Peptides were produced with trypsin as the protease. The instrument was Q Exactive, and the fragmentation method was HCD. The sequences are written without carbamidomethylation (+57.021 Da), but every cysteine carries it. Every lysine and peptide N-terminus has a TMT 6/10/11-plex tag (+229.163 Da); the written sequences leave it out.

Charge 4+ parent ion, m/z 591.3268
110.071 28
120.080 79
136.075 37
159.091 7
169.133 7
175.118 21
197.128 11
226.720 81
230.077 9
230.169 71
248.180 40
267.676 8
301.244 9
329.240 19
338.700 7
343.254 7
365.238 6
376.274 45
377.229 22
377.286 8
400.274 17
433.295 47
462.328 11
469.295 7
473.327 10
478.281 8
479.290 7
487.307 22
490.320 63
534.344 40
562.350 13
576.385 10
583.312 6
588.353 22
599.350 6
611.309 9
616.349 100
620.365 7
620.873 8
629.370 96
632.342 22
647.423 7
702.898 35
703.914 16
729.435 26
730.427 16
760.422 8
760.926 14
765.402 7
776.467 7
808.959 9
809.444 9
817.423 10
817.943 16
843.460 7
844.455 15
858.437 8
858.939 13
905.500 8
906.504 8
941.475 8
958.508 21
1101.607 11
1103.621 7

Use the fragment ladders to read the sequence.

The neutral mass is 2361.278 Da for the 4+ precursor at m/z 591.3268.

y fragments, read from the C-terminus, starting with one water and one proton (19.018):
y1 376.274: +357.256 = K(+229.16)
y2 433.295: +57.021 = G
y3 534.344: +101.049 = T
y4 647.423: +113.079 = L/I
y5 776.467: +129.044 = E
y6 905.500: +129.033 = E
Intact peptide (MH+) less the final y ion: 1456.79 = an unresolved gap

From the N-terminus, the b series, with one proton (1.007) as its origin:
b1 329.240: +328.233 = V with the terminal +229.16
b2 400.274: +71.034 = A
b3 487.307: +87.033 = S
b4 616.349: +129.042 = E
b5 729.435: +113.086 = L/I
b6 843.460: +114.025 = N

Joining the ladders at b 843.460 and y 905.500: 614.33 = an unresolved gap

Partial sequence: VASELN(614.33 Da)EELTGK. Each L may be isoleucine.

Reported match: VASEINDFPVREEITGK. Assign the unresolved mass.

Gap 614.33 -> DFPVR (614.318)
Whole peptide: calculated 2361.295 Da, measured 2361.278.

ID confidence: 0.99
What each peak is:
120.080,imm(F)
169.133,PV-CO internal
197.128,PV internal
230.077,ND internal
230.169,tag ion
267.676,y3 2+
301.244,a1
329.240,b1
376.274,y1
400.274,b2
433.295,y2
469.295,b3-H2O
487.307,b3
534.344,y3
588.353,a4
611.309,PVREE internal
616.349,b4
620.365,y9-H2O 2+
620.873,y9-NH3 2+
629.370,y9 2+
647.423,y4
702.898,y10 2+
729.435,b5
730.427,b5 M+1
760.422,y11 2+
760.926,y11 2+ M+1
776.467,y5
817.423,y12 2+
843.460,b6
858.437,b13 2+
858.939,b13 2+ M+1
905.500,y6
906.504,y6 M+1
941.475,b7-NH3
958.508,b7